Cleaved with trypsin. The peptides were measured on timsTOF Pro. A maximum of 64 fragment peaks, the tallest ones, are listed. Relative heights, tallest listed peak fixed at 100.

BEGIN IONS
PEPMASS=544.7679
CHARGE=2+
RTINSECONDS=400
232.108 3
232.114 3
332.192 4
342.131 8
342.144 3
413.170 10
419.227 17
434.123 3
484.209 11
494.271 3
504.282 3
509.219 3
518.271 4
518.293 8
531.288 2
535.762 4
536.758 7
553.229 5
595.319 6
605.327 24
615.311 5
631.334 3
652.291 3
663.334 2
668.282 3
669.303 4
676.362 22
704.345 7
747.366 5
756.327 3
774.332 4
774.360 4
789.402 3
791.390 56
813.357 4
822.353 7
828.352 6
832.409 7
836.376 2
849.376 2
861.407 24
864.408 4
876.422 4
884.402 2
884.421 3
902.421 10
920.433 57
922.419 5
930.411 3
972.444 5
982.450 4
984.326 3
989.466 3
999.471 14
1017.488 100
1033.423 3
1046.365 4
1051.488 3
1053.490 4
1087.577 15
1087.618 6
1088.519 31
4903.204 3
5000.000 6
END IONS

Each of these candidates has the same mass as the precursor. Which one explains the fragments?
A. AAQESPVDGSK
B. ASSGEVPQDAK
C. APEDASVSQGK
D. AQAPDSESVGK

Final answer: C, APEDASVSQGK. Looking at matched b and y ions, we get 1 for A, 1 for B, 10 for C and 1 for D.

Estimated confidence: 99%
Explained peaks:
m/z 332.19: y(3)
m/z 342.13: internal PED
m/z 413.17: b(4)
m/z 419.23: y(4)
m/z 484.21: b(5)
m/z 518.29: y(5)
m/z 535.76: precursor-H2O++
m/z 553.23: b(6)-H2O
m/z 605.33: y(6)
m/z 652.29: b(7)-H2O
m/z 676.36: y(7)
m/z 774.36: y(8)-NH3
m/z 791.39: y(8)
m/z 902.42: y(9)-H2O
m/z 920.43: y(9)
m/z 999.47: y(10)-H2O
m/z 1017.49: y(10)
m/z 1088.52: precursor